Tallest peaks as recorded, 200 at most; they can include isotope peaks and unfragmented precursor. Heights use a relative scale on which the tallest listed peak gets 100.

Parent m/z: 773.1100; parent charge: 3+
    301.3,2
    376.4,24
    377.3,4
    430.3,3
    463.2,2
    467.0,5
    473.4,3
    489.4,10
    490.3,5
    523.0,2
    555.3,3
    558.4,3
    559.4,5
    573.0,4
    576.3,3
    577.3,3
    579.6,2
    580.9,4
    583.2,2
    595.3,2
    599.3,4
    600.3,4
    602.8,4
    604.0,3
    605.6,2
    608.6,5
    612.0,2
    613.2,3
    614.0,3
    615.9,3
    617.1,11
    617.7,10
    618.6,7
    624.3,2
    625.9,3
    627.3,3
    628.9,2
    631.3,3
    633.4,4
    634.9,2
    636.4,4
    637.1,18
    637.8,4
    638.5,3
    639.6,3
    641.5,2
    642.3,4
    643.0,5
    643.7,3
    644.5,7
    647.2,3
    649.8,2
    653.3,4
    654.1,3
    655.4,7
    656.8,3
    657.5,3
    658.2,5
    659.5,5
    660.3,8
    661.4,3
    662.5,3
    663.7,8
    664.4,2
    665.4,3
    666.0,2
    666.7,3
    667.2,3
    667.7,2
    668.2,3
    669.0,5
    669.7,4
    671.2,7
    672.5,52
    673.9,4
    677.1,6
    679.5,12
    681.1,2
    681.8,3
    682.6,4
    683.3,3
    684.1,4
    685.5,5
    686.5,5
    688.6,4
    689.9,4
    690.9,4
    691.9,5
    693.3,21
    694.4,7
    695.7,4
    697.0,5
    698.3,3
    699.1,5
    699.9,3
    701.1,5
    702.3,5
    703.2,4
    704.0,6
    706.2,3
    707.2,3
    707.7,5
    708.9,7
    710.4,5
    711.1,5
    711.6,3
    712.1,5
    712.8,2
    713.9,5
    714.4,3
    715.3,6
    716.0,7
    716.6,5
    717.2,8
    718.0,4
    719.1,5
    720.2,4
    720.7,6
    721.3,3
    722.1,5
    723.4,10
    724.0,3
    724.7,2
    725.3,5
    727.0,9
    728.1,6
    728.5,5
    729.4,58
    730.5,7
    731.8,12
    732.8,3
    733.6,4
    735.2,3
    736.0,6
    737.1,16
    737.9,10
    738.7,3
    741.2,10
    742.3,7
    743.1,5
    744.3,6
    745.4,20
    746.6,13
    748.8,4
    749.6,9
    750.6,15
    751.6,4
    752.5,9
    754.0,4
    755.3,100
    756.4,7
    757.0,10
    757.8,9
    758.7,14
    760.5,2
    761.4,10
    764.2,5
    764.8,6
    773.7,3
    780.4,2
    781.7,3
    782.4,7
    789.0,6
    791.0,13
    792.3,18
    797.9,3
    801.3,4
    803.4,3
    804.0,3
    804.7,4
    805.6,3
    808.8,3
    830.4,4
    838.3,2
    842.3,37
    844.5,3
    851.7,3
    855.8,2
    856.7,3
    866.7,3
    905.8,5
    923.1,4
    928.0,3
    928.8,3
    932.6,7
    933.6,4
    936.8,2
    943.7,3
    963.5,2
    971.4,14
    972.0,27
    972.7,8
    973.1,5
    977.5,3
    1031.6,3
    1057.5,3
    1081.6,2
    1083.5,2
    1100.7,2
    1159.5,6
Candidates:
  [TMT6plex]-DTMQNIVQILESVQLK[TMT6plex] (high)
Mods: a TMT 6/10/11-plex tag on the N-terminus and a TMT 6/10/11-plex tag on K16
Molecular formula: C96[13C]8H179N23[15N]2O31S
Precursor error: -2.0 ppm
Share of listed intensity explained: 13%
Bonds covered: 6 of 15
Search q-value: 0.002
Taxon: Mus musculus
Neutral mass: 2316.308 Da
Stretches of unproven order: D1-V7, Q8-I9, L10-S12
Matched peaks:
376.4	y1 +K[TMT6plex]
489.4	y2 +L
617.7	y3 +Q
716.6	y4 +V
1031.6	b7
637.1	b9++ +QI
972.0	b15++
741.2	y11-H2O++
842.3	b13-H2O++
693.3	b10++ or y10++
377.3	y1 isotope

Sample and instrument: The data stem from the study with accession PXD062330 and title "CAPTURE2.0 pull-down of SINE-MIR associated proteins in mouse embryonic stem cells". The sample was sourced from Mus musculus. The study asks which proteins associate with MIR (a SINE transposable element family) in mouse embryonic stem cells. Cell lines expressing biotinylated dCas9 with MIR-targeting sgRNAs were used for CAPTURE2.0 biotin pull-down, and the captured proteins were quantified by TMT-labelled mass spectrometry, with the conditions multiplexed in one run. The peptides come from proteins digested with trypsin. Fragment spectra were generated by CID and measured on Orbitrap Eclipse. The fragment scans are low resolution (about ±0.5 m/z).